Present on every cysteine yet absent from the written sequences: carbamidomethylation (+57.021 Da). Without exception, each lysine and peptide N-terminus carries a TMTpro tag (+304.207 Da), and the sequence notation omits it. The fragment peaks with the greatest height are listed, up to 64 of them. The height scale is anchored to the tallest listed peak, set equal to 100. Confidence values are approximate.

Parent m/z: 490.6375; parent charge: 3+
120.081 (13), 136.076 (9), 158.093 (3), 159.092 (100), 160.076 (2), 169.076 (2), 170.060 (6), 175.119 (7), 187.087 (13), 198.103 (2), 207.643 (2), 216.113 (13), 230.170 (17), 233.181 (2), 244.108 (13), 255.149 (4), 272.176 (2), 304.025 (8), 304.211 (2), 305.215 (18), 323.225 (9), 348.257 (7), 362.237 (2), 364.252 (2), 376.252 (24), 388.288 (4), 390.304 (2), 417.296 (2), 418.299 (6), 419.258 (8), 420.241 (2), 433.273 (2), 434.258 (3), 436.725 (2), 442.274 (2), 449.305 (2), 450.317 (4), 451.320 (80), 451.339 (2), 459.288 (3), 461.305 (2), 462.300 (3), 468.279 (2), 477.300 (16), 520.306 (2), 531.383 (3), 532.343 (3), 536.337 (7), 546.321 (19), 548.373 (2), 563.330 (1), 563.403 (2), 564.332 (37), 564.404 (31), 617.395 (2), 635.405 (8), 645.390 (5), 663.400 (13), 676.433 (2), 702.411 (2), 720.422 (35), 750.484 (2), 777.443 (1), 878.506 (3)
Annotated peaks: 159.092 imm W, 216.113 internal GW-CO, 244.108 internal GW, 305.215 cleaved tag, 348.257 a1, 376.252 b1, 449.305 a2, 451.320 y1, 459.288 b2-H2O, 477.300 b2, 536.337 a3, 546.321 b3-H2O, 564.332 b3, 564.404 y2, 635.405 a4, 645.390 b4-H2O, 663.400 b4, 702.411 b5-H2O, 720.422 b5, 750.484 y3
Top candidate: ATSVGWLK, 99%
Formula: C56[13C]14H114N12[15N]4O17
Calculated monoisotopic mass: 1468.8899 Da
Error: +0.5 ppm
Bonds covered: 7 of 7
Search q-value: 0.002
Observed mass: 1468.891 Da
Stretches of unproven order: none

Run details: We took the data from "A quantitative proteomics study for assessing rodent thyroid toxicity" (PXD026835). organism=Rattus norvegicus. Recorded for this sample: strain: Wistar (RjHan:WI), male; material: liver; fraction: 1. The protease here was trypsin. Instrument: Q Exactive HF (fragmentation by HCD).